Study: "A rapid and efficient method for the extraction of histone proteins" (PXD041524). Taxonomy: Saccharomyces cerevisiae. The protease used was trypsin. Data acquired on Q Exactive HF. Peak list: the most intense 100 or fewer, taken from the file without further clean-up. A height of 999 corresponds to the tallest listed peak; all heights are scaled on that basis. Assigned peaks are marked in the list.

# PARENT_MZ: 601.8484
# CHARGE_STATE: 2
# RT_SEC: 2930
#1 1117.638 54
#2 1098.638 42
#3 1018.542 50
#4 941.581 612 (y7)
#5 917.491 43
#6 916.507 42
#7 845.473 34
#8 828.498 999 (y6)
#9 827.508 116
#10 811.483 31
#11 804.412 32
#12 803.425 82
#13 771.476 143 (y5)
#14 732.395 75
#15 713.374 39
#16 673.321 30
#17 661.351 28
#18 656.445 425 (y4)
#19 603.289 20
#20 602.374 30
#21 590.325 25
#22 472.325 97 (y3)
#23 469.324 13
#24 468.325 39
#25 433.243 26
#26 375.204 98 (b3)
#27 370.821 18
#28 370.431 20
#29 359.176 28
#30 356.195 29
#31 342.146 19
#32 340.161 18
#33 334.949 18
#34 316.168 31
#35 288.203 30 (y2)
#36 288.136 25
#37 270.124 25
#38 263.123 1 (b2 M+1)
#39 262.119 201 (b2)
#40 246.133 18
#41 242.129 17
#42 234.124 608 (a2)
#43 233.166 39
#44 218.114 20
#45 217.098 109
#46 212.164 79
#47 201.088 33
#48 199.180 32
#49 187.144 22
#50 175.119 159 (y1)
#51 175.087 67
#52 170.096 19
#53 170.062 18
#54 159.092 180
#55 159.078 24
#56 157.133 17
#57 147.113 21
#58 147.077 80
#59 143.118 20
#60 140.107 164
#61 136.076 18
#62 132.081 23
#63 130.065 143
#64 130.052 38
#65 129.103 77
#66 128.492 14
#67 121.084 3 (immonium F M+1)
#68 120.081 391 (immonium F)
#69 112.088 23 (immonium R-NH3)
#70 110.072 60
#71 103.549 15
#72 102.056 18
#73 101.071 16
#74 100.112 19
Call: NFLGDK(+56.03)K(+56.03)IR
Match confidence: 90%
Calculated mass: 1201.6819 Da | Precursor mass error: +0.3 ppm | Cleavages seen: 7 of 8 | Measured neutral mass: 1201.682 Da